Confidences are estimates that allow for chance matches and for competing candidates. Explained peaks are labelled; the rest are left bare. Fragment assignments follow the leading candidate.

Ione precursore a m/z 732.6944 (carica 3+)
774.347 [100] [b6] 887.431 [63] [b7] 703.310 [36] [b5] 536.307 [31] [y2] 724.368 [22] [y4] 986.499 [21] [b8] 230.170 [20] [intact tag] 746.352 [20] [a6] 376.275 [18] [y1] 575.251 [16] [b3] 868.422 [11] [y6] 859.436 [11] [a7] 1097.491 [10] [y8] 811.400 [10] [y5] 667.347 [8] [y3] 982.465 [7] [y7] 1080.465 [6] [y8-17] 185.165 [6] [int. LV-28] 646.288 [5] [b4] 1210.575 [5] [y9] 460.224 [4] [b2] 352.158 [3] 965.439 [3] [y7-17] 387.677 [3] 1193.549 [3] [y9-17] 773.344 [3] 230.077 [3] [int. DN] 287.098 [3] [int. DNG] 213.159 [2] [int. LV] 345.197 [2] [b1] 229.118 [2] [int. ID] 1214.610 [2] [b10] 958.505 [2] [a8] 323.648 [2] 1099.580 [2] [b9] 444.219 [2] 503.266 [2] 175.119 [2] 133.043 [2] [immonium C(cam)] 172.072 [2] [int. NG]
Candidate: (+229.16)-DDDAGALVIDNGSGMC(+57.02)K(+229.16) (prob. 99%)
Modifications: a TMT 6/10/11-plex tag on the N-terminus, carbamidomethylation on C16 and a TMT 6/10/11-plex tag on K17
Precursor error: +0.4 ppm
Matched intensity: 96%
Protein match: Actin, indirect flight muscle (Act88F, P83967)
Position in protein: 3-19
Protein's organism: Drosophila melanogaster
Order not shown by the fragments: none

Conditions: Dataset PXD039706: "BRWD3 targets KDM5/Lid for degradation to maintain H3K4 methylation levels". Biological source: Drosophila melanogaster. Sample details: material: embryos; time: 18-24 h after egg laying; extract: anti-HA immunoprecipitation; mixed conditions: BRWD3-HA IP and Oregon-R control IP, 3 replicates each. Digest: trypsin. Data were collected with HCD fragmentation on Orbitrap Fusion.